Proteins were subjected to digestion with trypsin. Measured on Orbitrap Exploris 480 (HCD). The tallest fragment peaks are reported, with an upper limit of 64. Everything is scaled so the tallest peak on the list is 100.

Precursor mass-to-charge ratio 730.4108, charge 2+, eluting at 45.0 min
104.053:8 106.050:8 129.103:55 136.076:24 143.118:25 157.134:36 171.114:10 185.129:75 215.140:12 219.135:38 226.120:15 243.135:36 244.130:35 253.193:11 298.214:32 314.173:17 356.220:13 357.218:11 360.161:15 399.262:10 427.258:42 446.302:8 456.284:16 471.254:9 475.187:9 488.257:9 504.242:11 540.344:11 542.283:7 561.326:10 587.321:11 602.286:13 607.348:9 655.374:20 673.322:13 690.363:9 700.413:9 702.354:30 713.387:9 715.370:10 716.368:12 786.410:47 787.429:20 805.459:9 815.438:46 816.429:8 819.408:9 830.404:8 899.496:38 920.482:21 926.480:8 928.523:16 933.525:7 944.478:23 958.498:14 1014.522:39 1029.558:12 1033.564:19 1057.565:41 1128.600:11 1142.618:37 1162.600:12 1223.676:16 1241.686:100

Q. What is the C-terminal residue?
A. Residue: serine (S).

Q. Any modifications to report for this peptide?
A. No, nothing to report.

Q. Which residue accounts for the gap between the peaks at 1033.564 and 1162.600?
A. The match is glutamate (E): gap 129.036, residue mass 129.043.

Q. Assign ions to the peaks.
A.
* 104.05 = imm. M
* 106.05 = y1
* 157.13 = a2
* 185.13 = b2
* 215.14 = LE-CO internal
* 219.14 = y2
* 243.14 = LE internal
* 244.13 = DK internal
* 298.21 = b3
* 314.17 = ALE internal
* 356.22 = LEL internal
* 357.22 = IDK internal
* 360.16 = LDM internal
* 399.26 = a4
* 427.26 = b4
* 446.30 = y4
* 456.28 = IDKV internal
* 475.19 = DMID internal
* 488.26 = MIDK internal
* 540.34 = b5
* 561.33 = y5
* 655.37 = b6
* 786.41 = b7
* 805.46 = y7
* 899.50 = b8
* 920.48 = y8
* 1014.52 = b9
* 1033.56 = y9
* 1142.62 = b10
* 1162.60 = y10
* 1223.68 = b11-H2O
* 1241.69 = b11

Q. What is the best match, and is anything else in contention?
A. LALELDMIDKVIS (99%)

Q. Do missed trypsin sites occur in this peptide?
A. 1; cleavage was missed after K10.